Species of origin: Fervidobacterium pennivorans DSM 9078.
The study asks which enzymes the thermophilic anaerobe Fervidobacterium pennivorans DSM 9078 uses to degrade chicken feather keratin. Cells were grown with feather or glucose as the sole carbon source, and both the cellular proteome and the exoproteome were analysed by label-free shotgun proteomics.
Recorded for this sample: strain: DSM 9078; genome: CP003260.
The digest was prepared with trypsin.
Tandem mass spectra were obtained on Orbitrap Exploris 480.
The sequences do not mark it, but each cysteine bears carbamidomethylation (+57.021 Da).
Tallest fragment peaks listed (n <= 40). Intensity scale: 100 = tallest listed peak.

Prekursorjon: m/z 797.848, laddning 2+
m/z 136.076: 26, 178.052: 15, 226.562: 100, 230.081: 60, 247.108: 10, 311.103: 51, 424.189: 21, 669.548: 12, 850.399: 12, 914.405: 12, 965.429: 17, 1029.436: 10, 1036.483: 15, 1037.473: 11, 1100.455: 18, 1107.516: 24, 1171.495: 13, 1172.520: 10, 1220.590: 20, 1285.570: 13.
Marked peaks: y8+ (914.405) | y9+ (1029.436) | y10+ (1100.455) | y11+ (1171.495) | b2+ (311.103) | b3+ (424.189) | y8-CH4SO+ (850.399) | y9-CH4SO+ (965.429) | y12-CH4SO+ (1220.590) | b2-CH4SO+ (247.108) | Y immonium (136.076)
Rank 1: YM[Oxidation]IAADSYDGGLM[Oxidation]R
Confidence: 90%
Next best: none
Molecular formula: C67H103N17O24S2; Calculated mass: 1593.6803 Da; Explained intensity: 45%; Bond coverage: 5 of 13; Protein: ABC-type sugar transport system, periplasmic component (Ferpe_1216, H9UCR1); Location: 182-195; Measured neutral mass: 1593.681 Da; Order not fixed by the main ion series: Y1-M2, S7-R14